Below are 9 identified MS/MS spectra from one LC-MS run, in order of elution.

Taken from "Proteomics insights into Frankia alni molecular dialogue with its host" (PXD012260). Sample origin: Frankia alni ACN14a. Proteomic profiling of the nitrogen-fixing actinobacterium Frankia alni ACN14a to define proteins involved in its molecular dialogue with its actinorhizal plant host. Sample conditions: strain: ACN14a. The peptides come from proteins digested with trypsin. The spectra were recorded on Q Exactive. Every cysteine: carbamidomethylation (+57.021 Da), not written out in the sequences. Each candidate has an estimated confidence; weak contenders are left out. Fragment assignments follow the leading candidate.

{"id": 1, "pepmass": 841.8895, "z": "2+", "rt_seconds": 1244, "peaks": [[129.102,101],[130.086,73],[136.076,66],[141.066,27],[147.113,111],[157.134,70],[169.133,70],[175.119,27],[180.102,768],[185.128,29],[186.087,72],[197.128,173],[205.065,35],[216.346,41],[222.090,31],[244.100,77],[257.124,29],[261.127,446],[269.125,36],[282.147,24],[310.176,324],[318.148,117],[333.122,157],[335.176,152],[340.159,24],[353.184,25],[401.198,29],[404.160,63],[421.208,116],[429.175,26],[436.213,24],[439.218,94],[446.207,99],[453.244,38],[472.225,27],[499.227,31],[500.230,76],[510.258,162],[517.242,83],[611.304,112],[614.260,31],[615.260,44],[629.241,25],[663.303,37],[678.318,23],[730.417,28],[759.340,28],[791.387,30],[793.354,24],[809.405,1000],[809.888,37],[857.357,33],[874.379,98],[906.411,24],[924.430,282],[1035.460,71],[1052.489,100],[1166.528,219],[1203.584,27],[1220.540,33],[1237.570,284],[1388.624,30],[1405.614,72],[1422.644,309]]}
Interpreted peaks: 809.405 = y7, 261.127 = b2, 310.176 = y2, 1422.644 = y13, 1237.570 = y11, 924.430 = y8, 1166.528 = y10, 197.128 = b2-CH4SO, 510.258 = y4, 333.122 = int. M[Oxidation]GQ, 318.148 = b3, 421.208 = y3-H2O, 611.304 = y5, 147.113 = y1, 129.102 = y1-H2O, 1052.489 = y9, 446.207 = b4, 874.379 = b8, 439.218 = y3, 517.242 = b5, 130.086 = y1-NH3, 186.087 = int. GQ, 1405.614 = y13-NH3, 1035.460 = y9-NH3, 136.076 = immonium Y, 404.160 = int. M[Oxidation]GQA, 453.244 = b5-CH4SO, 809.888 = precursor-CH4SO 2+, 663.303 = int. PTTAEY, 205.065 = int. M[Oxidation]G, 1220.540 = y11-NH3, 614.260 = b6-NH3, 791.387 = y7-H2O, 257.124 = int. GQA, 759.340 = b7, 429.175 = int. ANQD
Matches:
  IM[Oxidation]GQANQDPTTAEYK - high, 99%
Formula: C70H111N19O27S | Bond coverage: 12 of 14 | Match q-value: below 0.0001

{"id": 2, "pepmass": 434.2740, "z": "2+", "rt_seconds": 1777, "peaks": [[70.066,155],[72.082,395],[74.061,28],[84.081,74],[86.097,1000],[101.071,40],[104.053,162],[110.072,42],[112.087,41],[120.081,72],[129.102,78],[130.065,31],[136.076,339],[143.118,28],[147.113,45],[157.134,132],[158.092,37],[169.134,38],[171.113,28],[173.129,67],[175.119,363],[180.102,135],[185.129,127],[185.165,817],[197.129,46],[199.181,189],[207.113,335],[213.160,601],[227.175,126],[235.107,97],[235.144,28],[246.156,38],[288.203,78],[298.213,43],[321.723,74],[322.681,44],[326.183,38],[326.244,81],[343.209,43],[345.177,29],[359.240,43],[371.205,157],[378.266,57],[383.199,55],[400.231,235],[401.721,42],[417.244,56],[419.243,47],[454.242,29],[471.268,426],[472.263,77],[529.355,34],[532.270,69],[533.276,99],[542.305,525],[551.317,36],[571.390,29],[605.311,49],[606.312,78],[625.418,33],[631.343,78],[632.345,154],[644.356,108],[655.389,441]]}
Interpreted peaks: 86.097 = immonium L/I, 185.165 = a2, 213.160 = b2, 542.305 = y6, 655.389 = y7, 471.268 = y5, 72.082 = immonium V, 175.119 = y1, 400.231 = y4, 199.181 = int. LL-CO, 70.066 = immonium P, 157.134 = int. LA-CO, 185.129 = int. LA, 227.175 = int. LL, 326.244 = b3, 298.213 = int. LLA, 343.209 = y3, 112.087 = immonium R-NH3, 326.183 = y3-NH3, 246.156 = y2, 158.092 = y1-NH3, 454.242 = y5-NH3
Matches:
  VLLAAGPAR - high, 99%
Formula: C39H70N12O10 | Bond coverage: 7 of 8 | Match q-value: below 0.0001

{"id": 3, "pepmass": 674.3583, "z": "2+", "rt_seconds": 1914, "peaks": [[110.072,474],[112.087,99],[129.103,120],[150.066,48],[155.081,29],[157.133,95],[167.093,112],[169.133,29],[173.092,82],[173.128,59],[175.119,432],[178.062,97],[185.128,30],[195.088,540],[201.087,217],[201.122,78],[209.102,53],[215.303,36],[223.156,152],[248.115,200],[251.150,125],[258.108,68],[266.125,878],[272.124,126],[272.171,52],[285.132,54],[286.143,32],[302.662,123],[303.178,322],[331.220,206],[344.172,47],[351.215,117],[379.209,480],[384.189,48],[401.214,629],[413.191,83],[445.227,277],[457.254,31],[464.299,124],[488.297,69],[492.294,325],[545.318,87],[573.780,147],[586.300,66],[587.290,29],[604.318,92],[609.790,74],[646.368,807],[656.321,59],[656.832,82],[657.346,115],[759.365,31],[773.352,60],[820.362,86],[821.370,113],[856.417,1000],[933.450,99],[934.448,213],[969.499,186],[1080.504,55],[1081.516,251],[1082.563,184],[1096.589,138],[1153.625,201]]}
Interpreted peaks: 856.417 = y8, 266.125 = b3, 646.368 = b7, 401.214 = y3, 195.088 = b2, 379.209 = b4, 110.072 = immonium H, 175.119 = y1, 492.294 = b5, 1153.625 = y11, 248.115 = b3-H2O, 969.499 = y9, 464.299 = a5, 351.215 = a4, 167.093 = a2, 112.087 = immonium R-NH3, 157.133 = int. AL-CO, 209.102 = int. HA, 384.189 = y3-NH3, 759.365 = y7, 185.128 = int. AL, 155.081 = int. PG
Matches:
  GHALLPGVSDPER - fairly high, 90%
Formula: C58H94N18O19 | Bond coverage: 8 of 12 | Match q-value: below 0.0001

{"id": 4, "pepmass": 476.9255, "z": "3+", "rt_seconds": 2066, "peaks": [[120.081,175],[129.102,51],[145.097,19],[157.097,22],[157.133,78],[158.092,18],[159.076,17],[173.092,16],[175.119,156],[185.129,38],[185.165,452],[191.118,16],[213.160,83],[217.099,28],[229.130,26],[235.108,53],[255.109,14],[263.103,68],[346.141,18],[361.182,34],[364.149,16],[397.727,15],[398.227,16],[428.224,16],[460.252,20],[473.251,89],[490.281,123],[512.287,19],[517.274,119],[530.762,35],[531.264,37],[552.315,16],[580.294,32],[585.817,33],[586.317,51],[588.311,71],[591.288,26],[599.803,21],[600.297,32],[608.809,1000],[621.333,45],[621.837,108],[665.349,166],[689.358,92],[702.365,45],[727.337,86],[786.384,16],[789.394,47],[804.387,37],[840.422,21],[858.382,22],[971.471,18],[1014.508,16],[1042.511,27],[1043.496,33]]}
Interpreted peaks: 608.809 = y11 2+, 185.165 = a2, 665.349 = y12 2+, 175.119 = y1, 490.281 = y4, 473.251 = y8 2+, 213.160 = b2, 157.133 = int. LA-CO, 129.102 = int. GV-CO, 789.394 = y7, 702.365 = y6, 185.129 = int. LA, 531.264 = y9 2+ M+1, 530.762 = y9 2+, 1043.496 = y9-NH3, 580.294 = y10 2+, 600.297 = y11-NH3 2+, 1042.511 = y9-H2O, 229.130 = y2-NH3, 157.097 = int. GV, 599.803 = y11-H2O 2+, 158.092 = y1-NH3, 428.224 = int. GVDR
Matches:
  VIGVDRSPDMLAR - high, 99%
Formula: C60H105N19O19S | Bond coverage: 9 of 12 | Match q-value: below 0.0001

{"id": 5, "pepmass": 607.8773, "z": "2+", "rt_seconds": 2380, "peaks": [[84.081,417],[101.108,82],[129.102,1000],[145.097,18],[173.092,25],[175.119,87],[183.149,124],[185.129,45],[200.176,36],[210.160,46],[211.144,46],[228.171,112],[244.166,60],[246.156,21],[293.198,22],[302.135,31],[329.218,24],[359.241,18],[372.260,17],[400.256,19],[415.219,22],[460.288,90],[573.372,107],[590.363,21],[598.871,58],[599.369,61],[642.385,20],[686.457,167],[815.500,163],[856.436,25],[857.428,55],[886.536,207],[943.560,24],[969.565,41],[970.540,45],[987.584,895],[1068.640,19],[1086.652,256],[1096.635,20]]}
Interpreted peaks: 987.584 = y9, 84.081 = immonium K-NH3, 1086.652 = y10, 886.536 = y8, 686.457 = y6, 815.500 = y7, 228.171 = b2, 573.372 = y5, 460.288 = y4, 175.119 = y1, 101.108 = a1, 599.369 = precursor-NH3 2+, 598.871 = precursor-H2O 2+, 211.144 = b2-NH3, 210.160 = b2-H2O, 185.129 = int. LA, 969.565 = y9-H2O, 200.176 = a2, 302.135 = int. TAE, 173.092 = int. TA, 329.218 = b3, 415.219 = int. TAEL, 246.156 = y2, 642.385 = b6, 400.256 = b4, 1068.640 = y10-H2O, 145.097 = int. TA-CO, 359.241 = y3, 372.260 = a4
Matches:
  KVTAELLTLAR - high, 99%
Formula: C54H99N15O16 | Bond coverage: 10 of 10 | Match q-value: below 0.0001

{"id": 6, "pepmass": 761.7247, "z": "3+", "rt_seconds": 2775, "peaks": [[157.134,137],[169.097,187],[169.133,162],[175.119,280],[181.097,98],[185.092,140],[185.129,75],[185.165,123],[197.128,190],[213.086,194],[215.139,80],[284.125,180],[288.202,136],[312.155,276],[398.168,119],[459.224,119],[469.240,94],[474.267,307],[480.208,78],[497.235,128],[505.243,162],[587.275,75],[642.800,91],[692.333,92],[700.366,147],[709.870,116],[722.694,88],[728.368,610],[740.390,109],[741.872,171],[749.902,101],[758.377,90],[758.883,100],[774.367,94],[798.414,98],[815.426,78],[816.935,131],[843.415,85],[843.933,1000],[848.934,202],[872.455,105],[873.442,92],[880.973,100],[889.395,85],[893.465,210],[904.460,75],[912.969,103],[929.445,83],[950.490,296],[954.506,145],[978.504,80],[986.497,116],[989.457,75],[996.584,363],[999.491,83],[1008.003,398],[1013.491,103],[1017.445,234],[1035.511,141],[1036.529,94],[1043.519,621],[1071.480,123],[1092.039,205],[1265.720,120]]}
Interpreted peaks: 312.155 = b3, 848.934 = y16 2+, 213.086 = b2, 741.872 = y14 2+, 505.243 = y5, 954.506 = y18-CH4SO 2+, 185.092 = a2, 816.935 = y16-CH4SO 2+, 1071.480 = y10, 459.224 = b4, 709.870 = y14-CH4SO 2+, 986.497 = y18 2+, 740.390 = precursor-CH4SO 3+, 912.969 = y17 2+, 798.414 = y15 2+, 692.333 = y13 2+, 642.800 = y12 2+, 587.275 = b5, 904.460 = y17-NH3 2+
Matches:
  DPVFQTIVVGRPPQEDGPM[Oxidation]GK - fairly high, 90%
Formula: C100H159N27O32S | Bond coverage: 10 of 20 | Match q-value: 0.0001
Likely co-fragmented peptide: VPADNVGMVGVRDVVGQDGLER, charge 3, m/z 761.39; its peaks: 175.119 = y1, 197.128 = b2, 474.267 = y4, 497.235 = b5, 774.367 = y7, 873.442 = y8

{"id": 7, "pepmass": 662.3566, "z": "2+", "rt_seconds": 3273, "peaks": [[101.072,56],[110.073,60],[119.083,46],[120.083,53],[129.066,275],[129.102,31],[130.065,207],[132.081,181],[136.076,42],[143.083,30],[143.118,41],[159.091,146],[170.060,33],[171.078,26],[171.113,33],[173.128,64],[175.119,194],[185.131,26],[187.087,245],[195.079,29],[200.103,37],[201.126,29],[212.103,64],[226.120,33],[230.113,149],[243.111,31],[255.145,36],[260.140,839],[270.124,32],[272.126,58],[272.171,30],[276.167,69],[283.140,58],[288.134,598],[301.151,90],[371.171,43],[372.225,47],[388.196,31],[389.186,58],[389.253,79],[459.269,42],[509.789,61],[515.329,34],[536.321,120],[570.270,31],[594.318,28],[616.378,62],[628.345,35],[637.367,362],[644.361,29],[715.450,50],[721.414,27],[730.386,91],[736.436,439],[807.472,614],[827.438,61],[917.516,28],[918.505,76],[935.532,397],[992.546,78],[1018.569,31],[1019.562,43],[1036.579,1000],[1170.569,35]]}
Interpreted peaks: 1036.579 = y9, 260.140 = a2, 807.472 = y7, 288.134 = b2, 736.436 = y6, 935.532 = y8, 637.367 = y5, 175.119 = y1, 230.113 = int. TQ, 159.091 = immonium W, 536.321 = y4, 301.151 = int. TQA, 389.253 = y3, 918.505 = y8-NH3, 276.167 = y2, 212.103 = int. TQ-H2O, 509.789 = y9-H2O 2+, 283.140 = int. TQA-H2O, 389.186 = b3, 101.072 = immonium Q, 120.083 = immonium F, 372.225 = y3-NH3, 1019.562 = y9-NH3, 371.171 = b3-H2O, 459.269 = y8-H2O 2+, 143.118 = int. AV-CO, 200.103 = int. QA, 171.113 = int. AV, 270.124 = b2-H2O, 1018.569 = y9-H2O, 570.270 = b5-H2O, 917.516 = y8-H2O
Matches:
  TWTQAVTFLTR - high, 99%
Formula: C61H94N16O17 | Bond coverage: 9 of 10 | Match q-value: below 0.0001

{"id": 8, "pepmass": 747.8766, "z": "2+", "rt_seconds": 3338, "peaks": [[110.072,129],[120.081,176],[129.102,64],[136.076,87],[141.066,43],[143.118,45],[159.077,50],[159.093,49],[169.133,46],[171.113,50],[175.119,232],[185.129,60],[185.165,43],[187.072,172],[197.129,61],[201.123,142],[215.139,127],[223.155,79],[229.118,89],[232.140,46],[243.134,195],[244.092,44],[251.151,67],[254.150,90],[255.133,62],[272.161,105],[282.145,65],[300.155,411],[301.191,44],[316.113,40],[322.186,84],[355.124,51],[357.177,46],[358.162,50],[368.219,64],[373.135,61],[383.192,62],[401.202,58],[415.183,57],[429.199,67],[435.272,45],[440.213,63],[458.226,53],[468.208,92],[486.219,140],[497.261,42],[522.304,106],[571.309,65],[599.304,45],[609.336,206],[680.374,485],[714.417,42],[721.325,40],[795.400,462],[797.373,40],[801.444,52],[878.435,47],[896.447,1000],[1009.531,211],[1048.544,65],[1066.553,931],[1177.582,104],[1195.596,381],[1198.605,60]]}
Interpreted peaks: 896.447 = y8, 1066.553 = y10, 680.374 = y6, 795.400 = y7, 300.155 = b3, 1195.596 = y11, 175.119 = y1, 1009.531 = y9, 609.336 = y5, 243.134 = int. IE, 120.081 = immonium F, 187.072 = b2, 201.123 = int. SL, 486.219 = b5, 215.139 = int. LT, 522.304 = y4, 272.161 = a3, 1177.582 = y11-H2O, 468.208 = b5-H2O, 229.118 = int. DI, 322.186 = y2, 429.199 = b4, 571.309 = a6, 282.145 = b3-H2O, 1048.544 = y10-H2O, 440.213 = y8-NH3 2+, 197.129 = int. LT-H2O, 401.202 = a4, 415.183 = int. DIEG, 458.226 = a5, 171.113 = int. GL, 159.077 = a2, 358.162 = int. DIE, 878.435 = y8-H2O, 435.272 = y3, 599.304 = b6, 143.118 = int. GL-CO, 797.373 = b8-H2O
Matches:
  ADIEGLTDASSLFR - high, 99%
Formula: C64H103N17O24 | Bond coverage: 12 of 13 | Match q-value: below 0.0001

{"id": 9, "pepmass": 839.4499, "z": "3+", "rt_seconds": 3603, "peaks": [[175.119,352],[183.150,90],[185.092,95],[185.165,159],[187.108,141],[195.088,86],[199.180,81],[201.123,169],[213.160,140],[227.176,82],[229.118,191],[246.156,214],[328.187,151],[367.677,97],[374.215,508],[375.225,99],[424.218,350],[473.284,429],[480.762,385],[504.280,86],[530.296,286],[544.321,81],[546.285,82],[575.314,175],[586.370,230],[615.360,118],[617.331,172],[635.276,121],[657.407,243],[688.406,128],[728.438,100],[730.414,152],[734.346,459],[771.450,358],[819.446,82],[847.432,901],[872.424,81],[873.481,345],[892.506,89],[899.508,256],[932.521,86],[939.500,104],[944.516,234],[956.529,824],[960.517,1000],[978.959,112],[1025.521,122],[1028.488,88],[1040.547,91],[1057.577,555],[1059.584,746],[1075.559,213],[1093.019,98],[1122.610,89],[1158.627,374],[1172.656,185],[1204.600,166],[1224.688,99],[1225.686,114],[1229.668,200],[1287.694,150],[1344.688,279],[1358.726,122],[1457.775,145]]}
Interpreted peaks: 960.517 = b9, 847.432 = b8, 956.529 = y9, 1059.584 = b10, 1057.577 = y10, 374.215 = y3, 734.346 = b7, 473.284 = y4, 480.762 = b9 2+, 1158.627 = y11, 771.450 = y7, 175.119 = y1, 424.218 = b8 2+, 530.296 = b10 2+, 1344.688 = y13, 899.508 = y8, 657.407 = y6, 586.370 = y5, 246.156 = y2, 1229.668 = y12, 229.118 = int. EV, 1172.656 = b11, 201.123 = int. EV-CO, 185.165 = int. VL-CO, 328.187 = int. VLD, 1287.694 = b12, 1457.775 = y14, 213.160 = int. VL, 1358.726 = b13, 635.276 = b6, 939.500 = y9-NH3, 367.677 = b7 2+, 1040.547 = y10-NH3, 932.521 = a9, 195.088 = b2, 227.176 = int. LL, 199.180 = int. LL-CO
Matches:
  HGPVDEVLLVLDATTGQNALVQAR - high, 99%
Formula: C109H182N32O36 | Bond coverage: 19 of 23 | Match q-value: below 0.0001